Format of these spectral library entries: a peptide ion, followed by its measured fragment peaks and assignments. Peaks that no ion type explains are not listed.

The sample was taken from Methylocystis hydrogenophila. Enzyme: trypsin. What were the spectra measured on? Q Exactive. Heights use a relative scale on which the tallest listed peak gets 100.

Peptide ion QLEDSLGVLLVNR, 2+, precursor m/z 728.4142
mz 101.071 abund 12 [a1]
mz 102.055 abund 14 [E immonium]
mz 175.119 abund 26 [y1]
mz 201.123 abund 11 [SL internal]
mz 214.155 abund 65 [a2]
mz 224.140 abund 24 [b2-H2O]
mz 225.123 abund 21 [b2-NH3]
mz 242.150 abund 31 [b2]
mz 245.077 abund 13 [ED internal]
mz 289.162 abund 18 [y2]
mz 353.182 abund 14 [b3-H2O]
mz 354.166 abund 16 [b3-NH3]
mz 371.195 abund 12 [b3]
mz 388.230 abund 21 [y3]
mz 468.205 abund 20 [b4-H2O]
mz 501.315 abund 29 [y4]
mz 555.242 abund 11 [b5-H2O]
mz 556.224 abund 28 [b5-NH3]
mz 614.399 abund 48 [y5]
mz 713.468 abund 20 [y6]
mz 719.408 abund 74 [p-H2O++]
mz 719.908 abund 77 [p-H2O++ 13C]
mz 726.330 abund 12 [b7-NH3]
mz 770.487 abund 100 [y7]
mz 883.574 abund 27 [y8]
mz 970.607 abund 26 [y9]
mz 1085.627 abund 38 [y10]
mz 1214.678 abund 61 [y11]
Confidence in the match: 0.99

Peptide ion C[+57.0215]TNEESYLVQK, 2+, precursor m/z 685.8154
mz 129.102 abund 39 [y1-H2O]
mz 130.087 abund 26 [y1-NH3]
mz 133.043 abund 100 [a1]
mz 147.113 abund 53 [y1]
mz 228.134 abund 18 [VQ internal]
mz 234.091 abund 97 [a2]
mz 257.161 abund 46 [y2-H2O]
mz 258.145 abund 69 [y2-NH3]
mz 262.086 abund 81 [b2]
mz 275.171 abund 71 [y2]
mz 358.118 abund 26 [b3-H2O]
mz 364.188 abund 13 [SYL internal]
mz 374.240 abund 62 [y3]
mz 376.129 abund 27 [b3]
mz 487.324 abund 41 [y4]
mz 505.171 abund 22 [b4]
mz 650.386 abund 27 [y5]
mz 676.810 abund 17 [p-H2O++]
mz 677.299 abund 17 [p-NH3++]
mz 737.421 abund 68 [y6]
mz 866.461 abund 63 [y7]
mz 995.504 abund 47 [y8]
mz 1092.522 abund 21 [y9-NH3]
mz 1109.547 abund 90 [y9]
mz 1210.593 abund 17 [y10]
Confidence in the match: 0.99

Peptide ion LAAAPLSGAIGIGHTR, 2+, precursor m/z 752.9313
mz 183.149 abund 14 [PL-CO internal]
mz 185.128 abund 38 [b2]
mz 211.144 abund 16 [PL internal]
mz 256.165 abund 78 [b3]
mz 299.208 abund 14 [a4]
mz 327.202 abund 15 [b4]
mz 470.251 abund 11 [y4]
mz 589.836 abund 60 [y12++]
mz 625.356 abund 14 [y13++]
mz 640.353 abund 24 [y6]
mz 881.496 abund 29 [y9]
mz 968.527 abund 38 [y10]
mz 1081.611 abund 11 [y11]
mz 1178.664 abund 100 [y12]
Confidence in the match: 0.99

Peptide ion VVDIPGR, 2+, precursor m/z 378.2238
mz 70.066 abund 12 [P immonium]
mz 72.082 abund 100 [V immonium]
mz 86.097 abund 18 [L/I immonium]
mz 171.149 abund 77 [a2]
mz 175.119 abund 9 [y1]
mz 199.144 abund 20 [b2]
mz 312.166 abund 11 [y3-NH3]
mz 314.171 abund 12 [b3]
mz 329.193 abund 30 [y3]
mz 442.277 abund 35 [y4]
mz 557.304 abund 61 [y5]
mz 656.373 abund 10 [y6]
Confidence in the match: 0.95

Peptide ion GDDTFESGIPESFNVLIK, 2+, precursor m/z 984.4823
mz 147.113 abund 3 [y1]
mz 217.082 abund 3 [DT internal]
mz 221.129 abund 3 [TF-CO internal]
mz 249.124 abund 4 [TF internal]
mz 260.197 abund 3 [y2]
mz 277.118 abund 5 [FE internal]
mz 288.083 abund 3 [b3]
mz 346.141 abund 3 [DTF-H2O internal]
mz 364.150 abund 3 [DTF internal]
mz 371.120 abund 7 [b4-H2O]
mz 373.281 abund 5 [y3]
mz 389.130 abund 8 [b4]
mz 472.350 abund 3 [y4]
mz 518.187 abund 6 [b5-H2O]
mz 536.199 abund 4 [b5]
mz 575.248 abund 4 [PESFN internal]
mz 586.392 abund 4 [y5]
mz 647.230 abund 4 [b6-H2O]
mz 665.239 abund 4 [b6]
mz 674.313 abund 13 [PESFNV internal]
mz 791.284 abund 7 [b8-H2O]
mz 809.294 abund 6 [b8]
mz 820.491 abund 6 [y7]
mz 894.379 abund 3 [a9]
mz 904.367 abund 7 [b9-H2O]
mz 922.378 abund 6 [b9]
mz 1029.566 abund 3 [y9-NH3]
mz 1046.588 abund 100 [y9]
mz 1159.673 abund 5 [y10]
mz 1216.696 abund 12 [y11]
mz 1303.727 abund 16 [y12]
mz 1432.769 abund 10 [y13]
Confidence in the match: 0.99